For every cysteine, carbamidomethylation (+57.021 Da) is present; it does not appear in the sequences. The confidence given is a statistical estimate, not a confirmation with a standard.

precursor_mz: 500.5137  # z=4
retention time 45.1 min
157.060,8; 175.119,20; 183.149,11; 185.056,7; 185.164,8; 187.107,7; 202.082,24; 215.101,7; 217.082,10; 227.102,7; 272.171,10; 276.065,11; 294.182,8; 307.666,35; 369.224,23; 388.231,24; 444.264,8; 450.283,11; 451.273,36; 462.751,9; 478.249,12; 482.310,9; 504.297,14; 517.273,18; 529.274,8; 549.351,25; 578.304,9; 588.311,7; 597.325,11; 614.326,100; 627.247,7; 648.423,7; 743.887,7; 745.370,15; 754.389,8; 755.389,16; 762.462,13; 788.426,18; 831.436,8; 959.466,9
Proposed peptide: SNTPIKVDGKDVMPEVNR 0.99
Calculated mass: 1998.0204 Da; Matched intensity: 48%; Backbone bonds with an ion: 9 of 17; Neutral mass: 1998.026 Da; Residues whose order the peaks leave open: S1-N2, T3-I5, K6-K10, V16-N17
Explained peaks:
y1 175.119
y3 388.231
y4 517.273
y5 614.326
y5^2+ 307.666
y6 745.370
y8 959.466
y13^2+ 743.887
b2 202.082
b11^2+ 578.304
b2-NH3 185.056
int(VD-CO) 187.107
int(VD) 215.101
int(PE) 227.102

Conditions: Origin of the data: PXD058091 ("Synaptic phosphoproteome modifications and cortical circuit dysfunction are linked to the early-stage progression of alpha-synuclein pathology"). The specimen is from Mus musculus. Recorded for this sample: strain: C57; material: sensorimotor cortex homogenate; treatment: monomeric alpha-synuclein (control); time: 3 months post-injection; extract: phosphopeptide enrichment (PolyMAC). Enzyme used for proteolysis: trypsin. MS/MS on Orbitrap Fusion Lumos, fragmentation by HCD.